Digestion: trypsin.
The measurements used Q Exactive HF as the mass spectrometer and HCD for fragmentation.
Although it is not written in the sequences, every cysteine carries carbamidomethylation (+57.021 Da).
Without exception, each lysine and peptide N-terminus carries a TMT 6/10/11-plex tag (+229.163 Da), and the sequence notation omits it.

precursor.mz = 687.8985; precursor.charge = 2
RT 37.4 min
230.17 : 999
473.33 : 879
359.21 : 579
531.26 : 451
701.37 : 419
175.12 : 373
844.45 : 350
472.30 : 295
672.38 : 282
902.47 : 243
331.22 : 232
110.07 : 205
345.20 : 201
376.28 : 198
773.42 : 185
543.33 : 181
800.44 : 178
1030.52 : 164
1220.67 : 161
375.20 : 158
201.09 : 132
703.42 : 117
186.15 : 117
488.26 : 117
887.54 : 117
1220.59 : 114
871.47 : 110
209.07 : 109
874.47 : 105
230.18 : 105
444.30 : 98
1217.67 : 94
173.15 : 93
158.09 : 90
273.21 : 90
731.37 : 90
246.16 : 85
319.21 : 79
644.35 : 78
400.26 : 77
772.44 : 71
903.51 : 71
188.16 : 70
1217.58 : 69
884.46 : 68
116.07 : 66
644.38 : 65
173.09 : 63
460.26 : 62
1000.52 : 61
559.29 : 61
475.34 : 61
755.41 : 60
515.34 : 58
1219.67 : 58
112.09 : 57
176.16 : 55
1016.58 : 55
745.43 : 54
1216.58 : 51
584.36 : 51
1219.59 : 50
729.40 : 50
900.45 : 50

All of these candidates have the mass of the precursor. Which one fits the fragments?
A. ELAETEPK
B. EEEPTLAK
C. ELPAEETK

Selected: A, ELAETEPK. Count of matched b and y ions: 11 for A, 5 for B and 5 for C.

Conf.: 99%
Fragment ions:
230.17: tag ion
331.22: a1
359.21: b1
376.28: y1
444.30: a2
472.30: b2
473.33: y2
515.34: a3
543.33: b3
584.36: y3-H2O
644.38: a4
672.38: b4
703.42: y4
745.43: a5
755.41: b5-H2O
773.42: b5
874.47: a6
884.46: b6-H2O
902.47: b6
903.51: y6
1016.58: y7